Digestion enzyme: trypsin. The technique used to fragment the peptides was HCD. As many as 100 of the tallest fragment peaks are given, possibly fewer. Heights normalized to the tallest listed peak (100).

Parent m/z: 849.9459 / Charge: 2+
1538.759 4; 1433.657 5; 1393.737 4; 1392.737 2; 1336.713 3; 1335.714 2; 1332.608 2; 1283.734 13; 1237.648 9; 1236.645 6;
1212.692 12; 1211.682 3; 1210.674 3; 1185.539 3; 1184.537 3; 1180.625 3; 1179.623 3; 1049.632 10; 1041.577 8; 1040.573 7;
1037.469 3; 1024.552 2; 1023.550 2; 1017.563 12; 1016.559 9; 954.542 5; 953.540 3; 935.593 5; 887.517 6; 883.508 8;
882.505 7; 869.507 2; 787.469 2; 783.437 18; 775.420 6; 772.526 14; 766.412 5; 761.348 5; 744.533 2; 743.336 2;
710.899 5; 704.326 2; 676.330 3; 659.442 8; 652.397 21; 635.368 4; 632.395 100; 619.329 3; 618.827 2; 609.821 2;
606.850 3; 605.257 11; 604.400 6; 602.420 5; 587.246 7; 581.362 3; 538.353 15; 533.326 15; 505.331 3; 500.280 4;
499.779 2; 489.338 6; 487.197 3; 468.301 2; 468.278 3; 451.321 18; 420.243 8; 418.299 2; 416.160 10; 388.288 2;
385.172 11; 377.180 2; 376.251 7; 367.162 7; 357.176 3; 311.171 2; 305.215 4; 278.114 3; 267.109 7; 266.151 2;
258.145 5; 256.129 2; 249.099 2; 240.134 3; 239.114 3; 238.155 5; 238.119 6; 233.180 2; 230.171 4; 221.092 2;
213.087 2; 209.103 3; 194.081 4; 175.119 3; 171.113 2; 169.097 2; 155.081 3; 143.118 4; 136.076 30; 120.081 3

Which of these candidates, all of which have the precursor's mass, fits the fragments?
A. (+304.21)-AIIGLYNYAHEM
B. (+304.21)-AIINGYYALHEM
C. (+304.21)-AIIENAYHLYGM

Candidate A.

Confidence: 99%
Ion assignments: 136.076 -> imm Y, 305.215 -> intact tag, 376.251 -> b1, 416.160 -> y3, 487.197 -> y4, 489.338 -> b2, 602.420 -> b3, 659.442 -> b4, 710.899 -> b10++, 744.533 -> a5, 766.412 -> b11-H2O++, 772.526 -> b5, 775.420 -> b11++, 935.593 -> b6, 1049.632 -> b7, 1212.692 -> b8, 1283.734 -> b9